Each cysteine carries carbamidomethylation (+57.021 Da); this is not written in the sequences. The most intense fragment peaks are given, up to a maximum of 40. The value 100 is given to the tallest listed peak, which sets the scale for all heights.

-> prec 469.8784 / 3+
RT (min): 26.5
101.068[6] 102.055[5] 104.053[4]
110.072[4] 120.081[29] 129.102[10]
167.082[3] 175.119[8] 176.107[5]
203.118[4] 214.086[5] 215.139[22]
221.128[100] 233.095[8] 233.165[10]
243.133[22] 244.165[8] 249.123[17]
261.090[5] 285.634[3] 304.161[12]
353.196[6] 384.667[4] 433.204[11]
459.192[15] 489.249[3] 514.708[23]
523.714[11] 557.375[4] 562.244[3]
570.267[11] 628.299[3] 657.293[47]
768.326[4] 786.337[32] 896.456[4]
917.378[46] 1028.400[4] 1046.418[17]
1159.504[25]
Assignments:
immonium E 102.06
immonium M 104.05
immonium H 110.07
immonium F 120.08
y1 175.12
internal-LE-CO 215.14
a2 221.13
internal-EM-CO 233.10
internal-LE 243.13
b2 249.12
internal-EM 261.09
y4++ 285.63
y2 304.16
y6-H2O++ 384.67
y3 433.20
y7++ 459.19
y8-H2O++ 514.71
y8++ 523.71
y4 570.27
y5 657.29
y6-H2O 768.33
y6 786.34
y7 917.38
y8-H2O 1028.40
y8 1046.42
y9 1159.50
Rank 1: TFLEMESHEER, 99%
Modifications: none
Molecular formula: C59H90N16O22S
Theoretical neutral mass: 1406.6136 Da
Intensity explained: 87%
Source protein: Coatomer subunit delta (SMACR_01924, A0A8S8ZHH7)
Position in protein: 132-142
Protein's organism: Sordaria macrospora
Precursor neutral mass: 1406.613 Da
Order taken from the database: T1-F2

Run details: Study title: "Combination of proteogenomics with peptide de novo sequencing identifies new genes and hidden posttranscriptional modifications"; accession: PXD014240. The sample comes from Sordaria macrospora. Cleavage enzyme: trypsin.